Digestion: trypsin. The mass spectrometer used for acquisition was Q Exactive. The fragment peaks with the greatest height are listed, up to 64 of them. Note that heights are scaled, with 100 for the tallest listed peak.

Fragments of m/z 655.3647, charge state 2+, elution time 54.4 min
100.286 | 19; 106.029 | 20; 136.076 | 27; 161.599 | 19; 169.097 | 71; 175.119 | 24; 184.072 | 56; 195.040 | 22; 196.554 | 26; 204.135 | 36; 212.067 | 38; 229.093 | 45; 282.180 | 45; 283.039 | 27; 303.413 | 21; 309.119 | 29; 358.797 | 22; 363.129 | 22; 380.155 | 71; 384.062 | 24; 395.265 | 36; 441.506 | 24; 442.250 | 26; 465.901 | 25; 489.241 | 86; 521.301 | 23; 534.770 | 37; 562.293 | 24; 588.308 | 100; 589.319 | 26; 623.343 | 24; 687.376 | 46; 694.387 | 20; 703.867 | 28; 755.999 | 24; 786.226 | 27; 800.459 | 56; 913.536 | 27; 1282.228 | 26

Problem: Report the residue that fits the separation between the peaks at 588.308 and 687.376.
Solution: The difference is 99.068, which corresponds to valine (V), residue mass 99.068.

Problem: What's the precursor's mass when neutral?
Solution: 1308.715 Da, the result of (m/z minus 1.00728) times 2.

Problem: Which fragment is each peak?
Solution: y2 at 204.135 | y5 at 489.241 | y6 at 588.308 | y7 at 687.376 | y8 at 800.459 | y9 at 913.536 | b2 at 229.093 | b6 at 623.343 | b2-17 at 212.067 | b3-17 at 309.119 | b4-17 at 380.155 | internal PA at 169.097 | internal PAI at 282.180 | internal PAIL at 395.265

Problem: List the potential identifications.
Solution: NNPAILVVGNNGK (very strong)